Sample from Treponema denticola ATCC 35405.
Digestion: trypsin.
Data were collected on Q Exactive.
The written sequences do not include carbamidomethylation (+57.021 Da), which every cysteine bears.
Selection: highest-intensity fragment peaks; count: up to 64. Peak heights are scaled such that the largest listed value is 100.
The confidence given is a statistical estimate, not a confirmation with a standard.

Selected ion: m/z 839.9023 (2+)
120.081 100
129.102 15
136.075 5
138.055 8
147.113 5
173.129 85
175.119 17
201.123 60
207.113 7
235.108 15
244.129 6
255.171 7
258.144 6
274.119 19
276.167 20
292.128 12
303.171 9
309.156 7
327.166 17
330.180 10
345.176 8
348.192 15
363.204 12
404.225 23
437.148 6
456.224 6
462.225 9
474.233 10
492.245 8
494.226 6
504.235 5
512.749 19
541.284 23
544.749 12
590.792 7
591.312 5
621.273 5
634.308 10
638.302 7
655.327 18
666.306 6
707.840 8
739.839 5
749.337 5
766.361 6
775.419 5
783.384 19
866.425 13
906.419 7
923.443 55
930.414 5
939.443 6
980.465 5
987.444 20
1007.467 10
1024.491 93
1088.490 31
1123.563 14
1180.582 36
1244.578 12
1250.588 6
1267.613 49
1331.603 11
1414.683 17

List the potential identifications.
- SLFSGVTGM(ox)QNHQTR (high, 99%)

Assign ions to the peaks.
imm(F) at 120.081 | a2+ at 173.129 | y1+ at 175.119 | b2+ at 201.123 | internal FS-CO at 207.113 | internal FS at 235.108 | internal SGV at 244.129 | internal GVT at 258.144 | internal FSG-H2O at 274.119 | y2+ at 276.167 | internal FSG at 292.128 | b3-H2O+ at 330.180 | internal SGVT at 345.176 | b3+ at 348.192 | y3+ at 404.225 | y8-CH4SO++ at 462.225 | b5-H2O+ at 474.233 | b5+ at 492.245 | y8++ at 494.226 | y9-CH4SO++ at 512.749 | y4+ at 541.284 | y9++ at 544.749 | b6+ at 591.312 | y12-CH4SO++ at 634.308 | y5+ at 655.327 | y12++ at 666.306 | y13-CH4SO++ at 707.840 | y13++ at 739.839 | y6-NH3+ at 766.361 | y6+ at 783.384 | y7-CH4SO+ at 866.425 | y8-CH4SO+ at 923.443 | y7+ at 930.414 | y8+ at 987.444 | y9-CH4SO+ at 1024.491 | y9+ at 1088.490 | y10-CH4SO+ at 1123.563 | y11-CH4SO+ at 1180.582 | y11+ at 1244.578 | y12-CH4SO+ at 1267.613 | y12+ at 1331.603 | y13-CH4SO+ at 1414.683

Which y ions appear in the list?
y1, y2, y3, y4, y5, y6, y7, y8, y9, y11, y12 and y13.